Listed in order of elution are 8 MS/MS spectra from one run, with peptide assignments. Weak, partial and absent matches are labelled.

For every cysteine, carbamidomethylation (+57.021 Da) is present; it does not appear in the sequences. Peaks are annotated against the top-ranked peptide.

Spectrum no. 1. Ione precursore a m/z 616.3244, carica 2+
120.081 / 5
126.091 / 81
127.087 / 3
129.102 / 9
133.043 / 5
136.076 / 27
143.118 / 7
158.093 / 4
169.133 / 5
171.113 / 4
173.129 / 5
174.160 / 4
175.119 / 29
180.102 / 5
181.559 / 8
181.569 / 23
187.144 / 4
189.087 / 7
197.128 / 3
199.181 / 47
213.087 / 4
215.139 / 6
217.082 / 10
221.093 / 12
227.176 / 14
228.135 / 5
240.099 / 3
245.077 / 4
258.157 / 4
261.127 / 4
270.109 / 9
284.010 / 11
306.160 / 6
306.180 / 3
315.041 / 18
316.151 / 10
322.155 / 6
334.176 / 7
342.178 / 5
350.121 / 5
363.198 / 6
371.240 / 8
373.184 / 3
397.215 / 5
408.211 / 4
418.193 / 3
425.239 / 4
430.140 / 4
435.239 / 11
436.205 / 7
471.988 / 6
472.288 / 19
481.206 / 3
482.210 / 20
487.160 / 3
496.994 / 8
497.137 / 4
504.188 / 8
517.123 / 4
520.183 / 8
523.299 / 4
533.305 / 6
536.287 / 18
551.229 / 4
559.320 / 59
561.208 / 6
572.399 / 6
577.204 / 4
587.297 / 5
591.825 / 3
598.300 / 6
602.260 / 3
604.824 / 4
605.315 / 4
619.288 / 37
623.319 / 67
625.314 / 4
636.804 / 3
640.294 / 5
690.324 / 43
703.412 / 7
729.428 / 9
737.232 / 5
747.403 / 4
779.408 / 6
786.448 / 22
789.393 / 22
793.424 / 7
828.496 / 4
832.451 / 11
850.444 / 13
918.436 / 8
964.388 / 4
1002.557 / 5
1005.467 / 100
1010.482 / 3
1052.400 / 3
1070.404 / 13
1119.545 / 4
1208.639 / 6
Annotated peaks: 175.119: y1; 306.160: y2; 619.288: y5; 690.324: y6; 789.393: y7; 918.436: y8; 1005.467: y9; 227.176: b2; 158.093: y1-NH3; 602.260: y5-NH3; 425.239: b4-H2O; 199.181: a2; 316.151: int SEV
Candidate: LISEVAPSEMR (99%)
Modifications: none; Molecular formula: C52H90N14O18S; Bonds covered: 7 of 10

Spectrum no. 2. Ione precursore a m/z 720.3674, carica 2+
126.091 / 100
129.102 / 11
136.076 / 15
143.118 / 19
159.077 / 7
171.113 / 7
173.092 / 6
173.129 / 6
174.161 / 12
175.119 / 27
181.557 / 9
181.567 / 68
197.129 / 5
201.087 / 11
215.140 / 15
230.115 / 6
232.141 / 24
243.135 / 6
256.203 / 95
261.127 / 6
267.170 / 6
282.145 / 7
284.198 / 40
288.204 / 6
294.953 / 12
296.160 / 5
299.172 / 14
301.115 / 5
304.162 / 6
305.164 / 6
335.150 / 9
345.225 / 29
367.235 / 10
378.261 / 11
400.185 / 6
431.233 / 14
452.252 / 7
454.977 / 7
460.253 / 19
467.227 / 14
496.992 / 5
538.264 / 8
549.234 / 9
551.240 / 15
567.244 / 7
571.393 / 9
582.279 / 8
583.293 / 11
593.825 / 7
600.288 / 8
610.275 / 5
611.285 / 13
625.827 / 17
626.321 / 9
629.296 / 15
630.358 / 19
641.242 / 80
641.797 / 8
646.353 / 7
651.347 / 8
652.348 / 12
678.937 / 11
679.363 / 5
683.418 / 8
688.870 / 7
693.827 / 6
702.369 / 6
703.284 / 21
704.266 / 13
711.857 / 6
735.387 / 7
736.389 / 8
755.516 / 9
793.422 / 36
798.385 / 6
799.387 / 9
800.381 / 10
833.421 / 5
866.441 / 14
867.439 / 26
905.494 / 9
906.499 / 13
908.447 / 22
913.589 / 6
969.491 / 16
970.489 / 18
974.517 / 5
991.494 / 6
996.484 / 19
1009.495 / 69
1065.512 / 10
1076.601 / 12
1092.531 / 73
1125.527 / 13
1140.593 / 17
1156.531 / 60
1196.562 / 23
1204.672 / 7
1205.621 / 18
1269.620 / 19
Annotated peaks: 175.119: y1; 232.141: y2; 345.225: y3; 460.253: y4; 630.358: y5; 793.422: y6; 908.447: y7; 1009.495: y8; 1156.531: y9; 1269.620: y10; 284.198: b2; 431.233: b3; 991.494: y8-H2O; 1092.531: y9-CH4SO; 1205.621: y10-CH4SO; 267.170: b2-NH3; 367.235: b3-CH4SO; 629.296: b5-H2O; 143.118: a1; 256.203: a2; 711.857: precursor-NH3^2+; 126.091: imm K(ac)-NH3; 136.076: imm Y
Candidate: K(ac)LM(ox)TDYK(ac)DIGR (90%)
Modifications: acetylation on K1, oxidation on M3 and acetylation on K7; Molecular formula: C62H102N16O21S; Bonds covered: 10 of 10

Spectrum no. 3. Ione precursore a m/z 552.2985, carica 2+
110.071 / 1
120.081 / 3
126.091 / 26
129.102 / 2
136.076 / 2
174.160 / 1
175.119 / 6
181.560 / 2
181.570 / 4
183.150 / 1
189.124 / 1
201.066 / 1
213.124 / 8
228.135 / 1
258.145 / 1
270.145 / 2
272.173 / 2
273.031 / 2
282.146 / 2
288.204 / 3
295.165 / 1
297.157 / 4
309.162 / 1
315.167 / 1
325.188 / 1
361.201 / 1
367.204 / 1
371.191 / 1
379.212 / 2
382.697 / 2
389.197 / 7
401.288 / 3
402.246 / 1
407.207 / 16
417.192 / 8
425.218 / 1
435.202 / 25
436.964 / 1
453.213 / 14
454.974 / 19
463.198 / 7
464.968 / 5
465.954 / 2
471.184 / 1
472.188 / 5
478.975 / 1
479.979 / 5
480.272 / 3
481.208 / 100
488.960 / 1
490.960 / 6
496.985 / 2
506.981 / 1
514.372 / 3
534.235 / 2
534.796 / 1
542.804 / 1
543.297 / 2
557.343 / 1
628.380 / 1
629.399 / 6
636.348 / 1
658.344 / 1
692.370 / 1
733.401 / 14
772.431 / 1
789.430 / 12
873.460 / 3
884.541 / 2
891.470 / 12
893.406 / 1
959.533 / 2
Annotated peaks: 175.119: y1; 288.204: y2; 401.288: y3; 514.372: y4; 629.399: y5; 789.430: y6; 959.533: y7; 480.272: y7^2+; 315.167: b3; 297.157: b3-H2O; 543.297: precursor-H2O^2+; 126.091: imm K(ac)-NH3
Candidate: GSK(ac)CDIILR (90%)
Modifications: acetylation on K3; Molecular formula: C46H82N14O15S; Bonds covered: 7 of 8

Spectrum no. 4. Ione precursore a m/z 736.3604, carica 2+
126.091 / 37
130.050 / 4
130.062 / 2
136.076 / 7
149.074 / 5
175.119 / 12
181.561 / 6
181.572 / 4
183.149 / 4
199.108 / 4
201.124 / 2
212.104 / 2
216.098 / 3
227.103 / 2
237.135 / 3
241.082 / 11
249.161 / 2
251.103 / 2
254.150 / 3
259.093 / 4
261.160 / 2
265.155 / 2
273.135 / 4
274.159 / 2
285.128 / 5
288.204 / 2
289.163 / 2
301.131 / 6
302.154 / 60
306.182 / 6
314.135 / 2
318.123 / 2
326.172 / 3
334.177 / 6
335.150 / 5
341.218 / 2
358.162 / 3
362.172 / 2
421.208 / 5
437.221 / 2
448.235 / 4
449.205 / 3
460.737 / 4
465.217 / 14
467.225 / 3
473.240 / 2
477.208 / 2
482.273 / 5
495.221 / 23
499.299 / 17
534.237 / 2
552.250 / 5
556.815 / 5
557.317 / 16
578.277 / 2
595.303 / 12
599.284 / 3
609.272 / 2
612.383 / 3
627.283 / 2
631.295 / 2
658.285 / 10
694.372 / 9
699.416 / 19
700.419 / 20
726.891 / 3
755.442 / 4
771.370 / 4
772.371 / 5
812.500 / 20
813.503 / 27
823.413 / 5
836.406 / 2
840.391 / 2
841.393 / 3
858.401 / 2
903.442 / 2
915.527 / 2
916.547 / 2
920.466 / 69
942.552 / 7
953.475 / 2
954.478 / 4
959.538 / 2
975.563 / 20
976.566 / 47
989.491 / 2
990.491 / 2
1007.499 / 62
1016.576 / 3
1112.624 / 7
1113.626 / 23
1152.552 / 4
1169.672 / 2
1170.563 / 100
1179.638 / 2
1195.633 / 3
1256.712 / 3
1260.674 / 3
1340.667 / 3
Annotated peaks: 175.119: y1; 335.150: y2; 448.235: y3; 595.303: y4; 694.372: y5; 823.413: y6; 920.466: y7; 460.737: y7^2+; 1007.499: y8; 1170.563: y9; 1340.667: y10; 302.154: b2; 465.217: b3; 552.250: b4; 318.123: y2-NH3; 578.277: y4-NH3; 903.442: y7-NH3; 989.491: y8-H2O; 1152.552: y9-H2O; 285.128: b2-NH3; 534.237: b4-H2O; 631.295: b5-H2O; 274.159: a2; 437.221: a3; 199.108: int PE-CO; 227.103: int PE; 251.103: int YS; 261.160: int FI; 306.182: int K(ac)Y-CO; 314.135: int SPE; 326.172: int PEV; 334.177: int K(ac)Y; 421.208: int K(ac)YS; 473.240: int PEVF; 126.091: imm K(ac)-NH3; 136.076: imm Y; 990.491: y8-H2O 13C
Candidate: MK(ac)YSPEVFICR (99%)
Modifications: acetylation on K2; Molecular formula: C66H102N16O18S2; Bonds covered: 10 of 10

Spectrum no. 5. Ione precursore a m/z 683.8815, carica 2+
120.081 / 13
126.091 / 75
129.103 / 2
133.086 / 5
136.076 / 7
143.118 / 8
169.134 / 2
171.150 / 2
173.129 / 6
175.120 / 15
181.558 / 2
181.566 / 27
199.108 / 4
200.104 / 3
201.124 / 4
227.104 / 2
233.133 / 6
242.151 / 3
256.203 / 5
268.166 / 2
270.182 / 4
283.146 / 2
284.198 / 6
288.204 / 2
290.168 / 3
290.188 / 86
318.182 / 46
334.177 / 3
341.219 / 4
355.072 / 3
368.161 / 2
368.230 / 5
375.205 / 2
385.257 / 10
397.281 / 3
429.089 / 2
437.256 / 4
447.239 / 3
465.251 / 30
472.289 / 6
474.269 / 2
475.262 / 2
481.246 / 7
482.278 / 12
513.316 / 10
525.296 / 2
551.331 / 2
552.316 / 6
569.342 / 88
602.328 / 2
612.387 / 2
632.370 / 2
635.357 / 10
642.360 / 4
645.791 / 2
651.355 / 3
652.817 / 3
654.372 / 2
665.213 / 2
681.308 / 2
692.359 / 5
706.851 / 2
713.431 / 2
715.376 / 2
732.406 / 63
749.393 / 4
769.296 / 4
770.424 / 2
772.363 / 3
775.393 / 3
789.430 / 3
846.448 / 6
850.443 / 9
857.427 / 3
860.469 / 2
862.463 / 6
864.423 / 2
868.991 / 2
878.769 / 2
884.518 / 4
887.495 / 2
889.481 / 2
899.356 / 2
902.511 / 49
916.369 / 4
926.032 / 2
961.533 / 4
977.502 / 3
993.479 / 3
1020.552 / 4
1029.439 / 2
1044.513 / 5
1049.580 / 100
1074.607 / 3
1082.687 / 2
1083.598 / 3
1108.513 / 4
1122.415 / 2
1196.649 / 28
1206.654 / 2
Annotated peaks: 175.120: y1; 288.204: y2; 385.257: y3; 472.289: y4; 569.342: y5; 732.406: y6; 902.511: y7; 1049.580: y8; 525.296: y8^2+; 1196.649: y9; 318.182: b2; 465.251: b3; 635.357: b4; 368.230: y3-NH3; 551.331: y5-H2O; 552.316: y5-NH3; 715.376: y6-NH3; 447.239: b3-H2O; 143.118: a1; 290.188: a2; 437.256: a3; 334.177: int K(ac)Y; 481.246: int FK(ac)Y; 120.081: imm F; 126.091: imm K(ac)-NH3; 136.076: imm Y
Candidate: K(ac)FFK(ac)YPSPIR (90%)
Modifications: acetylation on K1 and acetylation on K4; Molecular formula: C68H99N15O15; Bonds covered: 9 of 9

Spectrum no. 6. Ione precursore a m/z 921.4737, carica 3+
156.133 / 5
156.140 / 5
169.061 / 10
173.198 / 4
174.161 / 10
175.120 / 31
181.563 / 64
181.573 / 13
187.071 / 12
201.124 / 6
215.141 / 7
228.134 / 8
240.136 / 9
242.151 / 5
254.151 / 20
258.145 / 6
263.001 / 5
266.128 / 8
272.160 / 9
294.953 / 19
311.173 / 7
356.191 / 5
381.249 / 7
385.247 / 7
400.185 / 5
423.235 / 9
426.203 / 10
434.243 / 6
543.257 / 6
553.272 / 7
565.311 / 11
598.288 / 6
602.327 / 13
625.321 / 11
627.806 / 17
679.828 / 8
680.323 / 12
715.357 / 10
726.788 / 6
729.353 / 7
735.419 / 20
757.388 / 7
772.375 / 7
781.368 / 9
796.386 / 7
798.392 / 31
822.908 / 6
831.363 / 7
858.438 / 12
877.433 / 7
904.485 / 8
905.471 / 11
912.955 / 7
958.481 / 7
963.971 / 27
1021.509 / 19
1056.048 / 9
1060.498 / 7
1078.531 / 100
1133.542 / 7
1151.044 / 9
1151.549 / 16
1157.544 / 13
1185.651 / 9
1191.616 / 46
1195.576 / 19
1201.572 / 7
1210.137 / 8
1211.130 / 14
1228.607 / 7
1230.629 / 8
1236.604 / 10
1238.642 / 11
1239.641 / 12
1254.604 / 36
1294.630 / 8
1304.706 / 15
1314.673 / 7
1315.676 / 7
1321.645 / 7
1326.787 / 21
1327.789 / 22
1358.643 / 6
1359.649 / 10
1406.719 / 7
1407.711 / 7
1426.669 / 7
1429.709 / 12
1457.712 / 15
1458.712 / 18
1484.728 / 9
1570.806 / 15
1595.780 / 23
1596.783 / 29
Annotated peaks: 175.120: y1; 565.311: y4; 735.419: y5; 1021.509: y8; 1078.531: y9; 1191.616: y10; 1304.706: y11; 1210.137: y21^2+; 1238.642: y22^2+; 187.071: b2; 1195.576: b12; 598.288: b12^2+; 1358.643: b13; 679.828: b13^2+; 1457.712: b14; 729.353: b14^2+; 1570.806: b15; 169.061: b2-H2O; 1228.607: b23-NH3^2+; 258.145: a3; 1429.709: a14; 228.134: int IGG; 254.151: int VGP; 311.173: int PNV; 400.185: int NDK(ac); 1359.649: b13 13C; 1458.712: b14 13C
Candidate: EGVGPNVGDRVDYVIIGGNDK(ac)LYNR via the M+1 peak (99%)
Modifications: acetylation on K21; Molecular formula: C120H189N35O40; Bonds covered: 12 of 24

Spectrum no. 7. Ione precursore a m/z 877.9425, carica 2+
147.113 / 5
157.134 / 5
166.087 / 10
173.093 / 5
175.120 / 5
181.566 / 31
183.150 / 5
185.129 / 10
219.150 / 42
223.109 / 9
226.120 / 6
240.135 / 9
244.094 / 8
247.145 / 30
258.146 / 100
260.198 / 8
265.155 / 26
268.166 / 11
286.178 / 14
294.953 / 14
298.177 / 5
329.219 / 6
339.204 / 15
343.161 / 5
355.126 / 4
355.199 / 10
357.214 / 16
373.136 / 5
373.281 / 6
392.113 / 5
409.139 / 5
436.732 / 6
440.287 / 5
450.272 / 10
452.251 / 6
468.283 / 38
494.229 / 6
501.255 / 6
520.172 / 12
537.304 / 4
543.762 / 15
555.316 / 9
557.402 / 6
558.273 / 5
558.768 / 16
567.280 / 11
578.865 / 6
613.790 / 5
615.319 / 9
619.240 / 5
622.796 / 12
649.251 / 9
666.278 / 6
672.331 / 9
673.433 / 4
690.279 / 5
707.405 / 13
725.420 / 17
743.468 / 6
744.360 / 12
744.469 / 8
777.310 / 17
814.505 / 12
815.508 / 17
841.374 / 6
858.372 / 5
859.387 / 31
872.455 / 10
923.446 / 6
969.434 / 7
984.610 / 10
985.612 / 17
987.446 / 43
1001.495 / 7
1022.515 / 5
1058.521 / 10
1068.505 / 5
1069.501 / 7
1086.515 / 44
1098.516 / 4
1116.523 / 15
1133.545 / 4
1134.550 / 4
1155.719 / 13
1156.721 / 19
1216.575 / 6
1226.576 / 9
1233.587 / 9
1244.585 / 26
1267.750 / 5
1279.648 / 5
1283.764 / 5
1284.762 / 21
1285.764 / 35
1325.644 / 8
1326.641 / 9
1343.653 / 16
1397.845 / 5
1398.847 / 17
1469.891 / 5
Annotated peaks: 166.087: y1; 265.155: y2; 258.146: b2; 355.199: b3; 468.283: b4; 555.316: b5; 725.420: b6; 872.455: b7; 436.732: b7^2+; 1001.495: b8; 501.255: b8^2+; 1116.523: b9; 558.768: b9^2+; 1244.585: b10; 622.796: b10^2+; 1343.653: b11; 672.331: b11^2+; 247.145: y2-H2O; 240.135: b2-H2O; 450.272: b4-H2O; 537.304: b5-H2O; 707.405: b6-H2O; 1098.516: b9-H2O; 1226.576: b10-H2O; 613.790: b10-H2O^2+; 1279.648: b11-CH4SO; 1325.644: b11-H2O; 440.287: a4; 298.177: int PLS; 343.161: int DQV; 355.126: int EDQ-H2O; 373.136: int EDQ; 392.113: int M(ox)ED; 520.172: int M(ox)EDQ; 615.319: int PLSK(ac)M(ox); 744.360: int PLSK(ac)M(ox)E; 1326.641: b11-H2O 13C
Candidate: SK(ac)PLSK(ac)M(ox)EDQVFVF (35%) / (ac)-SKPLSK(ac)M(ox)EDQVFVF (25%)
These differ only in where the modification sits.

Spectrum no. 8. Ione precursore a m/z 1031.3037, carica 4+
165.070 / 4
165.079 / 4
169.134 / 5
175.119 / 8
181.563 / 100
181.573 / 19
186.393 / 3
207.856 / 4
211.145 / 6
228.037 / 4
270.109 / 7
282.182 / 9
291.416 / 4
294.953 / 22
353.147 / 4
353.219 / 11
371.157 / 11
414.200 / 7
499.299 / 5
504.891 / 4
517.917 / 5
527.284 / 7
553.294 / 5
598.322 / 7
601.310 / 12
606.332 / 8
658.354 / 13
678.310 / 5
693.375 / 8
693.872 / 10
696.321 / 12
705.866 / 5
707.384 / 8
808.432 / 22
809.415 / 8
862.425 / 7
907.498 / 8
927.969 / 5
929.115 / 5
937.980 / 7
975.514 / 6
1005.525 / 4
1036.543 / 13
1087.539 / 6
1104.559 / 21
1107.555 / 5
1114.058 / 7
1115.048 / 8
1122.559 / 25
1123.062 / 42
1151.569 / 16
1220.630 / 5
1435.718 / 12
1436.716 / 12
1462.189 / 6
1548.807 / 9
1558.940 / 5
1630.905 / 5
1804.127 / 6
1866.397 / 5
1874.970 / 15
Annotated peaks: 175.119: y1; 606.332: y4; 707.384: y5; 808.432: y6; 907.498: y7; 1036.543: y8; 1151.569: y9; 1435.718: y11; 1548.807: y12; 1122.559: y19^2+; 1220.630: y21^2+; 414.200: b4; 527.284: b5; 598.322: b6; 862.425: b8; 975.514: b9; 1104.559: b10; 1114.058: y19-NH3^2+; 1087.539: b10-NH3; 270.109: int PGD; 282.182: int PLA; 353.219: int PLAA; 371.157: int PGDT; 1123.062: y19^2+ 13C; 1436.716: y11 13C
Candidate: VADQIATYLEPLAALLPVPGDTPLDINK(ac)DEVTTNK(ac)FR (40%)

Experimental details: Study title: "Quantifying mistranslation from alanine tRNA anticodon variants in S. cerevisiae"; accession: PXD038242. The sample analysed here came from Saccharomyces cerevisiae. Bead-beating lysis, reduction/alkylation, LysC digestion (or Sulfo-NHS acetylation plus trypsin for Lys variants), C18 stage-tip desalting; C18 nanoLC 95-min gradient, Orbitrap Eclipse data-dependent HCD MS/MS. Sample details: material: cells; medium: medium lacking leucine and uracil. Proteins were proteolysed with trypsin. Fragmentation by HCD; spectra measured on Orbitrap Eclipse.